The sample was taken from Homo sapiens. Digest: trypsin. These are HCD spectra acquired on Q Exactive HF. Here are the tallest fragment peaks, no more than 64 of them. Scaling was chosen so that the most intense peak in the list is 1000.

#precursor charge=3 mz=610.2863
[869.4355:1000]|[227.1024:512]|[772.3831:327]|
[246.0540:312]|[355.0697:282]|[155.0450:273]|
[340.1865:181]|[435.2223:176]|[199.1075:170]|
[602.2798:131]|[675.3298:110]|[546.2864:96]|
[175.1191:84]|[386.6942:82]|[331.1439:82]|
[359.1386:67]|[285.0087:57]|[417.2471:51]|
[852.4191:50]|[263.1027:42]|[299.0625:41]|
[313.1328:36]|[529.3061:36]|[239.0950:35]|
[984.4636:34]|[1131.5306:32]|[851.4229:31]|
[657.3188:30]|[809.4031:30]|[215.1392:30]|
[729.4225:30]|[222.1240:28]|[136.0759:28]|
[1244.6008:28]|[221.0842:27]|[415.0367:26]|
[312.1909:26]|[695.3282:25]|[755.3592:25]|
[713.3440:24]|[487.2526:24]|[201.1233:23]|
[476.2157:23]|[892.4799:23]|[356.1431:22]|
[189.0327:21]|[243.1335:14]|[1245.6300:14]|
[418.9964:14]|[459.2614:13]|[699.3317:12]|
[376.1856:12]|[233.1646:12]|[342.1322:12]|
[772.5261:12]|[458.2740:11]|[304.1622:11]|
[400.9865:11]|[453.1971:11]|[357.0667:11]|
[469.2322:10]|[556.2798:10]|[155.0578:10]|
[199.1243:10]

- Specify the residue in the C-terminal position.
  R (arginine).

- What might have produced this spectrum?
  [Formyl]-C[Carbamidomethyl]GLPEIFDPPEELER
Estimated confidence: probable
Could also be: nothing close

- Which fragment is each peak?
  y1 (175.1191), y2 (304.1622), y3 (417.2471), y4 (546.2864), y5 (675.3298), y6 (772.3831), y6(2+) (386.6942), y7 (869.4355), y7(2+) (435.2223), y8 (984.4636), y9 (1131.5306), b1 (189.0327), b2 (246.0540), b3 (359.1386), y5-H2O (657.3188), y6-NH3 (755.3592), y7-H2O (851.4229), a3 (331.1439), int(PE-CO) (199.1075), int(EI-CO) (215.1392), int(PE) (227.1024), int(EI) (243.1335), int(FD) (263.1027), int(LPE) (340.1865), int(PEE) (356.1431), int(IFD) (376.1856), int(PPEE) (453.1971), int(PEEL) (469.2322), int(PEIF) (487.2526), int(PEIFD) (602.2798), int(PPEELE) (695.3282), int(PEIFDP) (699.3317)